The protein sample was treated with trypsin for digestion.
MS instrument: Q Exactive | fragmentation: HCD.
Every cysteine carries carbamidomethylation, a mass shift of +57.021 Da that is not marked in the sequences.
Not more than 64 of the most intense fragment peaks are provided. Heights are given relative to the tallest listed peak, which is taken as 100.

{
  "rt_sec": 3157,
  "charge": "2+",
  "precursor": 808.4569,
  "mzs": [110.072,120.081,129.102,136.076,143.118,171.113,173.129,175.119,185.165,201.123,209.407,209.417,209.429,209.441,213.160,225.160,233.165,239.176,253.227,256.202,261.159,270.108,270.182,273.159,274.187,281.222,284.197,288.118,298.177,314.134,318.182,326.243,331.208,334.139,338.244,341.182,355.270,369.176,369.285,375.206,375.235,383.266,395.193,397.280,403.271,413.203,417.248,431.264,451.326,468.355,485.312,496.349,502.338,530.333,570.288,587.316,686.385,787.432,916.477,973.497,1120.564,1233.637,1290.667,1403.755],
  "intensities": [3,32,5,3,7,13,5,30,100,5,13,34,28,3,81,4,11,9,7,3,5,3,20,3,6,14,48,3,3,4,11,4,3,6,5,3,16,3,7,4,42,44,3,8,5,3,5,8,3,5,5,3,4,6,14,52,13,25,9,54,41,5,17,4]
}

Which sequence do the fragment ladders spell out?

A precursor at m/z 808.4569 with charge 2+ means a neutral mass of 1614.899 Da.

Here is the y series, read from the C-terminus and starting from water plus a proton (19.018):
y1 175.119: +156.101 = R
y2 274.187: +99.068 = V
y3 375.235: +101.048 = T
y5 587.316: +212.081 = a gap that could be D + P
y6 686.385: +99.069 = V
y7 787.432: +101.047 = T
y8 916.477: +129.045 = E
y9 973.497: +57.020 = G
y10 1120.564: +147.067 = F
y12 1290.667: +170.103 = a gap that could be A + V, or G + L/I
y13 1403.755: +113.088 = L/I
Subtract the last y ion from the whole peptide (MH+): 212.15 = a gap that could be L/I + V

b series from the N-terminal end, starting value H+ (1.007):
b2 213.160: +212.153 = a gap that could be L/I + V
b3 326.243: +113.083 = L/I
b4 383.266: +57.023 = G
b5 496.349: +113.083 = L/I

From these steps alone: (212.153 Da)LGLFGETV(212.081 Da)TVR. I and L are not distinguished.

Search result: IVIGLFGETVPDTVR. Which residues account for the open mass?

212.153: IV, 212.152 by calculation
212.081: PD, 212.080 by calculation
The whole peptide comes to 1614.898 Da, against 1614.899 measured.

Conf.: 99%
Marked peaks: 175.119 y1, 274.187 y2, 375.235 y3, 587.316 y5, 686.385 y6, 787.432 y7, 916.477 y8, 973.497 y9, 1120.564 y10, 1290.667 y12, 1403.755 y13, 213.160 b2, 326.243 b3, 383.266 b4, 496.349 b5, 570.288 y5-NH3, 185.165 a2, 355.270 a4, 468.355 a5, 143.118 int IG-CO, 171.113 int IG, 173.129 int TV-CO, 201.123 int TV, 233.165 int LF-CO, 261.159 int LF, 270.108 int GET-H2O, 270.182 int VIG, 284.197 int IGL, 288.118 int GET, 298.177 int TVP, 314.134 int PDT, 318.182 int GLF, 334.139 int FGE, 375.206 int GLFG, 413.203 int TVPD, 431.264 int IGLF, 120.081 imm. F